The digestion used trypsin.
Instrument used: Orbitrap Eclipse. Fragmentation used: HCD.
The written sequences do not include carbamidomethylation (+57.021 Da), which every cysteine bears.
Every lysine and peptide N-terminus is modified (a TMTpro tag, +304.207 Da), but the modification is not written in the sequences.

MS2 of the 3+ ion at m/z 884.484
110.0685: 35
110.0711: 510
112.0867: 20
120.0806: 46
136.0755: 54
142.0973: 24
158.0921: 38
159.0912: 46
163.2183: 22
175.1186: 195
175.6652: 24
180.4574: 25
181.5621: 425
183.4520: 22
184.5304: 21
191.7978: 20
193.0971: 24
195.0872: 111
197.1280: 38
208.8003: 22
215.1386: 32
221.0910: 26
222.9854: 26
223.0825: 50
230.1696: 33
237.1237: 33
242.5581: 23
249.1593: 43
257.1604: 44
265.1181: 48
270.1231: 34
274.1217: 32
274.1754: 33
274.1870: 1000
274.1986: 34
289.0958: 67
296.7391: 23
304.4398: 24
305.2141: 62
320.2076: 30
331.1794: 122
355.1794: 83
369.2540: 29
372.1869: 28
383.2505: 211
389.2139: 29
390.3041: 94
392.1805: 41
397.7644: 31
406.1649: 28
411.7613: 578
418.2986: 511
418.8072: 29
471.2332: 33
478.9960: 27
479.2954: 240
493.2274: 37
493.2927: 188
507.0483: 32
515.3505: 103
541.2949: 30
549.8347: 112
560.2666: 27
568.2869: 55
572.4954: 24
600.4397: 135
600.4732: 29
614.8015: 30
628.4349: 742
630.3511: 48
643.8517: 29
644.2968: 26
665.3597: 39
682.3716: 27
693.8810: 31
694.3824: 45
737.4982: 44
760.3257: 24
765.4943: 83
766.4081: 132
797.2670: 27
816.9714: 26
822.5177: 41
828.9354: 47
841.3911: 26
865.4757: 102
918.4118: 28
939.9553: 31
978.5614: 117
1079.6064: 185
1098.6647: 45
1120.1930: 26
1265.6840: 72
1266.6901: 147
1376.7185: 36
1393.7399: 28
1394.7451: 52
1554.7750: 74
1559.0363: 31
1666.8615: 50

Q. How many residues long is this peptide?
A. It contains 19 residues.

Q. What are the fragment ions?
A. 175.1186 (y1 +R); 274.1870 (y2 +V); 389.2139 (y3 +D); 665.3597 (y5 +YL); 766.4081 (y6 +T); 865.4757 (y7 +V); 978.5614 (y8 +L); 1079.6064 (y9 +T); 1265.6840 (y10 +W); 1393.7399 (y11 +Q); 1666.8615 (y13 +LC); 418.2986 (b1 +L); 515.3505 (b2 +P); 628.4349 (b3 +L); 765.4943 (b4 +H); 383.2505 (b4 2+); 822.5177 (b5 +G); 411.7613 (b5 2+); 493.2927 (b6 2+ +Y); 1098.6647 (b7 +L); 549.8347 (b7 2+); 693.8810 (b9 2+ +CQ); 158.0921 (y1-NH3); 257.1604 (y2-NH3); 372.1869 (y3-NH3); 1376.7185 (y11-NH3); 828.9354 (b11-NH3 2+); 390.3041 (a1); 600.4397 (a3); 737.4982 (a4); 193.0971 (internal-GY-CO); 195.0872 (internal-HG); 197.1280 (internal-TL-H2O); 215.1386 (internal-TL); 221.0910 (internal-GY); 237.1237 (internal-TY-CO); 265.1181 (internal-TY); 274.1217 (internal-LC); 289.0958 (internal-CQ); 392.1805 (internal-YLD); 471.2332 (internal-LHGY); 493.2274 (internal-TYLD); 568.2869 (internal-PLHGY); 110.0711 (imm(H)); 112.0867 (imm(R-NH3)); 136.0755 (imm(Y)); 159.0912 (imm(W)); 305.2141 (cleaved tag); 694.3824 (b9 2+ iso1)

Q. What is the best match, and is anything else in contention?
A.
1. LPLHGYLCQWTLVTYLDVR [almost certain]

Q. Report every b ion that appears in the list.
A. b1, b2, b3, b4, b5, b6, b7 and b9.

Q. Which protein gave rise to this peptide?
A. Mitochondrial Rho GTPase 2 (RHOT2, Q8IXI1), residues 356 to 374.

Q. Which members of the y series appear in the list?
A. y1, y2, y3, y5, y6, y7, y8, y9, y10, y11 and y13.

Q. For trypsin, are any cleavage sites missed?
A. The peptide contains none.